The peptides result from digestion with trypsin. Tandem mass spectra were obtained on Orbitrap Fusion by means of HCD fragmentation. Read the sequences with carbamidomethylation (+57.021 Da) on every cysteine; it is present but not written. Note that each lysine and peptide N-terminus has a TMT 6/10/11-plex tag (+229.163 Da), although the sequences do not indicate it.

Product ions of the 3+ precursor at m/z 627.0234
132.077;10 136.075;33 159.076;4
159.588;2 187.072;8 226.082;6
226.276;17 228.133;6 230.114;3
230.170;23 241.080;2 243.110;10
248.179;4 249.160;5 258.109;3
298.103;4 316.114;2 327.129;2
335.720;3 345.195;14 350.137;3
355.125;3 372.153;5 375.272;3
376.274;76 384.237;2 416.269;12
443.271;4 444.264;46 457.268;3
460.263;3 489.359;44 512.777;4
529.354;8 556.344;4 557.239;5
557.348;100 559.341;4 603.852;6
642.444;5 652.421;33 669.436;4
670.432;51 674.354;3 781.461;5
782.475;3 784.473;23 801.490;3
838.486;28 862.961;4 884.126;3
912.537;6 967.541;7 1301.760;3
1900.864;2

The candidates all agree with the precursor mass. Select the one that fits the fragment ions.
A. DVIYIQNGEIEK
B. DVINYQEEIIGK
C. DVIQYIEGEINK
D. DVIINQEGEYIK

Candidate D, DVIINQEGEYIK.

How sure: 99%
Peaks accounted for: [(136.075, "imm Y"), (159.076, "internal EG-CO"), (187.072, "internal EG"), (228.133, "internal IN"), (230.114, "internal QE-CO"), (230.170, "whole tag"), (243.110, "internal NQ"), (258.109, "internal QE"), (298.103, "internal EGE-H2O"), (316.114, "internal EGE"), (345.195, "b1"), (350.137, "internal GEY"), (372.153, "internal NQE"), (376.274, "y1"), (416.269, "a2"), (444.264, "b2"), (489.359, "y2"), (529.354, "a3"), (557.348, "b3"), (652.421, "y3"), (670.432, "b4"), (781.461, "y4"), (784.473, "b5"), (838.486, "y5"), (912.537, "b6")]